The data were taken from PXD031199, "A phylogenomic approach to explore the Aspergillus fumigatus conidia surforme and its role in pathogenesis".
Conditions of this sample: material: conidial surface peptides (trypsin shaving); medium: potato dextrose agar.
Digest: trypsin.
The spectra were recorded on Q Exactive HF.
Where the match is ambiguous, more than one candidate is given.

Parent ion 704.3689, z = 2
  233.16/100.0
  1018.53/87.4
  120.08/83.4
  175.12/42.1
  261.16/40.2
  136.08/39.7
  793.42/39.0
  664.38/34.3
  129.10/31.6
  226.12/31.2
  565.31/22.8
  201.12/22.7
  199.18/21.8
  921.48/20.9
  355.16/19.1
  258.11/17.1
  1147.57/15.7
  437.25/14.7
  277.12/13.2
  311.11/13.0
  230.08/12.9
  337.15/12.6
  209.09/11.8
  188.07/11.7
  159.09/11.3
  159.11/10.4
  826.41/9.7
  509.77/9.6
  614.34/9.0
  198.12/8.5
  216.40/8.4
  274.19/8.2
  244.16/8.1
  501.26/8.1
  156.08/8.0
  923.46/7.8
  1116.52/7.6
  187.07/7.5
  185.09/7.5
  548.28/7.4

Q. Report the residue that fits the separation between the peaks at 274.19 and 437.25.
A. The gap comes to 163.06. The residue that fits is tyrosine (Y), residue mass 163.06.

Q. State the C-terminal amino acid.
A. Arginine [R].

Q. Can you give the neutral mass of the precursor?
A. Taking the proton mass 1.00728 off the m/z and then multiplying by 2 gives 1406.723 Da.

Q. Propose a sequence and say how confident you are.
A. IFEPQEVQYVR
Posterior probability: 0.99

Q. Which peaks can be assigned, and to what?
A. 233.16 is a2, 1018.53 is y8, 120.08 is imm(F), 175.12 is y1, 261.16 is b2, 136.08 is imm(Y), 793.42 is y6, 664.38 is y5, 226.12 is internal PQ, 565.31 is y4, 921.48 is y7, 355.16 is internal EPQ, 258.11 is internal QE, 1147.57 is y9, 437.25 is y3, 277.12 is internal FE, 337.15 is internal EPQ-18, 509.77 is y8^2+, 198.12 is internal PQ-28, 274.19 is y2, 501.26 is y8-17^2+, 1116.52 is b9-18, 548.28 is y4-17

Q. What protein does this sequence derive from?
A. Galactose oxidase (ALT_3262, A0AAN4PGI6, Aspergillus lentulus), residues 165 to 175 (other genes whose proteins hold it: 2).

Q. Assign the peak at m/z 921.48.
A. Assignment for m/z 921.48: y7, i.e. the last 7 residues (QEVQYVR), charge 1+.

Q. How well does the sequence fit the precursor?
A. Calculated m/z: 704.3670; error: +2.7 ppm.

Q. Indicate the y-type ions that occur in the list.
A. y1, y2, y3, y4, y5, y6, y7, y8 and y9.